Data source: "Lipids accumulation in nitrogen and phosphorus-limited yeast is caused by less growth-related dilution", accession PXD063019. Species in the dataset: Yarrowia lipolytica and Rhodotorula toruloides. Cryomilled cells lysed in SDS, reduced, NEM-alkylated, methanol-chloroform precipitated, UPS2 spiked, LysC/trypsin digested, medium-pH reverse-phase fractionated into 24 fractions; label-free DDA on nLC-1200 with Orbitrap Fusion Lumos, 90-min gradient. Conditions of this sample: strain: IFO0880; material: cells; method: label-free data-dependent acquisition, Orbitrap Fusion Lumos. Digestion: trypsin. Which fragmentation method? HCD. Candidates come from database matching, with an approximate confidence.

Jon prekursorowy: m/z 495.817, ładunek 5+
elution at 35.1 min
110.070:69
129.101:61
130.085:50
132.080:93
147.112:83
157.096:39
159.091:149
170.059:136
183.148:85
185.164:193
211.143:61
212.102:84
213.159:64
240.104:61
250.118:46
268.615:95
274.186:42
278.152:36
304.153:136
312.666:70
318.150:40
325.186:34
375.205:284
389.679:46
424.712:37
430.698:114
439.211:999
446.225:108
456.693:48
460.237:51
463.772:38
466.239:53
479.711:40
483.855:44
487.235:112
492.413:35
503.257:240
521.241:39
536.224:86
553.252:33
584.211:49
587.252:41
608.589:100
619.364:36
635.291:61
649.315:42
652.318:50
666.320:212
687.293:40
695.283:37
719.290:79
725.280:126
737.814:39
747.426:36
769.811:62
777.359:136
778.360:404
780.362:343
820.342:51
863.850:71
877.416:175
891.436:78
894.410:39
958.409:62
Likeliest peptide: WATHGVPSTTNC[+125.0477]HPHM[+15.9949]SDPMK [0.99]
Bonds covered: 10 of 20
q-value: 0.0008
Order not shown by the fragments: W1-G5, N11-H13, P14-D18
Interpreted peaks:
| m/z | ion |
|---|---|
| 110.07 | immonium H |
| 129.10 | y1-H2O |
| 130.09 | y1-NH3 |
| 147.11 | y1 |
| 159.09 | immonium W |
| 278.15 | y2 |
| 375.21 | y3 |
| 479.71 | y8++ |
| 492.41 | p-NH3^5 |
| 553.25 | b5 |
| 608.59 | y15+++ |
| 652.32 | b6 |
| 687.29 | y11-CH4SO++ |
| 719.29 | y11++ |
| 737.81 | y12-CH4SO++ |
| 769.81 | y12++ |
| 820.34 | y13++ |
| 863.85 | y14++ |
| 894.41 | y8-CH4SO |
| 958.41 | y8 |